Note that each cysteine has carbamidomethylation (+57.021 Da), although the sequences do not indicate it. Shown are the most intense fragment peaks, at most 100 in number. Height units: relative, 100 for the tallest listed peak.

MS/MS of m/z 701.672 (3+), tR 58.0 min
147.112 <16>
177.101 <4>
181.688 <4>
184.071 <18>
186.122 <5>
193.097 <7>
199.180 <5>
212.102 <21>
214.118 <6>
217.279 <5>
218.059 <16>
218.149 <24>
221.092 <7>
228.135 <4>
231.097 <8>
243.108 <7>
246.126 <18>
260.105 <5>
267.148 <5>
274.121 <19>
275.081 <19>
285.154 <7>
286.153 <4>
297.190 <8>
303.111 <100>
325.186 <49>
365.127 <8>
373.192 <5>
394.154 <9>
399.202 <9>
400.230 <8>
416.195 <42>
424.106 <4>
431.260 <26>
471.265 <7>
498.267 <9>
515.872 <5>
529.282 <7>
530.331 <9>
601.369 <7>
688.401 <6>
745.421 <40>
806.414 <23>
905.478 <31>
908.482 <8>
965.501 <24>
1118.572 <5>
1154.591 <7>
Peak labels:
m/z 147.11: y1 +K
m/z 218.15: y2 +A
m/z 431.26: y4 +NV
m/z 530.33: y5 +V
m/z 601.37: y6 +A
m/z 688.40: y7 +S
m/z 745.42: y8 +G
m/z 908.48: y9 +Y
m/z 965.50: y10 +G
m/z 303.11: b2 +[Carbamyl]-VC
m/z 416.20: b3 +L
m/z 529.28: b4 +I
m/z 186.12: internal VN-CO
m/z 193.10: internal GY-CO
m/z 214.12: internal VN
m/z 218.06: internal GC
m/z 221.09: internal GY
m/z 246.13: internal CL-CO
m/z 274.12: internal CL
m/z 275.08: internal GCG
m/z 285.15: internal AVN
m/z 365.13: internal CGF
Matches:
1) [Carbamyl]-VCLIGCGFSTGYGSAVNVAK, probability 0.99
Modified residues: carbamylation on the N-terminus
Chemical formula: C90H143N25O29S2
Calculated mass: 2101.9925 Da
Explained intensity: 61%
Bond coverage: 12 of 19
Measured neutral mass: 2101.994 Da

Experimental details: The sample was prepared from Homo sapiens. Sample details: material: lung tissue; clinical group: adjacent non-tumor lung; method: label-free LC-MS/MS, Q Exactive, basic reversed-phase fractionation; fraction: bRPLC fraction 11. The digest was prepared with trypsin. Frag. method: HCD.